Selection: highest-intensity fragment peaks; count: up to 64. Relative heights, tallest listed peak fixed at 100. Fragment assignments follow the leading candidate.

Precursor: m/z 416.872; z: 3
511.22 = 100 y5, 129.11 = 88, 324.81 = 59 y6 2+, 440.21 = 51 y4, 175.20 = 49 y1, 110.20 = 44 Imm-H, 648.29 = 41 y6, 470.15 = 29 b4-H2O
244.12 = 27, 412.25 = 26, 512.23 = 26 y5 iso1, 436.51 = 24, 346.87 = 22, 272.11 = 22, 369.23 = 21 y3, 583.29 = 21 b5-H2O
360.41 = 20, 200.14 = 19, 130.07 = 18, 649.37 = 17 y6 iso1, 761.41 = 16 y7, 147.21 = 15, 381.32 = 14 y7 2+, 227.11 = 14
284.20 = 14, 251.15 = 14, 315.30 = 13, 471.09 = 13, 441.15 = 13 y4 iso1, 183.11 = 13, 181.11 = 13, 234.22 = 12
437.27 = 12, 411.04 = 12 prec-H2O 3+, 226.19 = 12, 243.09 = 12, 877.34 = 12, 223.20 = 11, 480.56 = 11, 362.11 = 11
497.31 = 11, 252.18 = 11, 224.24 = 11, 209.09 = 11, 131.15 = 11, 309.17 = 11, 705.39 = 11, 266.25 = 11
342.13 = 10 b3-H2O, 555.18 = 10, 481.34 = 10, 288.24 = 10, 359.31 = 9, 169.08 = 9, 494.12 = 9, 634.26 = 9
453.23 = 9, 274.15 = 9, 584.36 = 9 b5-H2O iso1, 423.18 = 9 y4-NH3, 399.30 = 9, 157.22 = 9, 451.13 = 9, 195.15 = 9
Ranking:
- QC[Carbamidomethyl]AQLHAAGHR	almost certain
Mods: carbamidomethylation on C2; Chemical formula: C50H81N21O15S; Monoisotopic mass: 1247.5942 Da; Share of listed intensity explained: 45%; Backbone bonds with an ion: 6 of 10; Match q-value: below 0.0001; Protein: Glutamate 5-kinase (proB, P0A7B7); Position in protein: 34-44; Species: Escherichia coli; Neutral mass: 1247.594 Da; Stretches of unproven order: Q1-Q4, G9-H10

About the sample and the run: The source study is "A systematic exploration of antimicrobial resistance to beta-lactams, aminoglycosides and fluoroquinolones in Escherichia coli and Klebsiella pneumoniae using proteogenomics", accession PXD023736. Material from Escherichia coli was analysed. Sample conditions: material: cell pellet; medium: Mueller-Hinton II broth; time: overnight culture. Digestion was done with trypsin. Tandem mass spectra were obtained on Orbitrap Fusion Lumos by means of HCD fragmentation. Low-resolution MS/MS; allow 0.5 m/z on fragment masses.